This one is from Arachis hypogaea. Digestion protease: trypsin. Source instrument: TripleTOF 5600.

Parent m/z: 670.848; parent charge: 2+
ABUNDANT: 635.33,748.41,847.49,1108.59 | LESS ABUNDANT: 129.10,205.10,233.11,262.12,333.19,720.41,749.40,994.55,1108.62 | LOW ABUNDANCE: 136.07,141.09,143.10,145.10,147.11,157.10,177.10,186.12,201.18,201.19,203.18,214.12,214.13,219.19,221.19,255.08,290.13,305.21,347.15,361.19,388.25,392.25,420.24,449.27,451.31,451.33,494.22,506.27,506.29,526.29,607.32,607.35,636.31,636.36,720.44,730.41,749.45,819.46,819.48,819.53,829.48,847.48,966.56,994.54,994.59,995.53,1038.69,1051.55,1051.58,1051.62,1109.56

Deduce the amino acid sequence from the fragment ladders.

With a charge of 2+, the precursor at m/z 670.848 amounts to 1339.681 Da as a neutral molecule.

y series, C-terminal end first, starting from the mass of water plus a proton (19.018):
y2 233.11: +214.09 = a gap that may be D + V (this step gives no order)
y3 290.13: +57.02 = G
y4 347.15: +57.02 = G
y5 494.22: +147.07 = F
Between the last y ion and the whole peptide (MH+): 846.47 = an unread stretch

From a start of one proton (1.007), the b ions read from the N-terminal end:
b1 392.25: +391.24 = S with the terminal +304.21
b2 449.27: +57.02 = G
b3 506.29: +57.02 = G
b4 635.33: +129.04 = E
b5 748.41: +113.08 = L/I
b6 847.49: +99.08 = V
b7 994.55: +147.06 = F
b8 1051.58: +57.03 = G
b9 1108.59: +57.01 = G
Delta mass, final b ion to full peptide (MH+ minus water): 214.09 = a gap that may be D + V (this step gives no order)

Partial sequence: (itraq8)-SGGELVFGG{214.09}. Read L as L or I.

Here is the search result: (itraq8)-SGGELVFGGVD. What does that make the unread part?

VD weighs 214.095, for the gap of 214.09.
Peptide mass: 1339.693 Da (calculated).

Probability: 0.99
Annotated peaks:
mz,ion
157.10,internal GV
233.11,y(2)
262.12,internal FGG
290.13,y(3)
347.15,y(4)
361.19,internal VFGG
392.25,b(1)
449.27,b(2)
494.22,y(5)
506.29,b(3)
635.33,b(4)
730.41,b(5)-H2O
748.41,b(5)
819.48,a(6)
829.48,b(6)-H2O
847.49,b(6)
966.56,a(7)
994.55,b(7)
1051.58,b(8)
1108.59,b(9)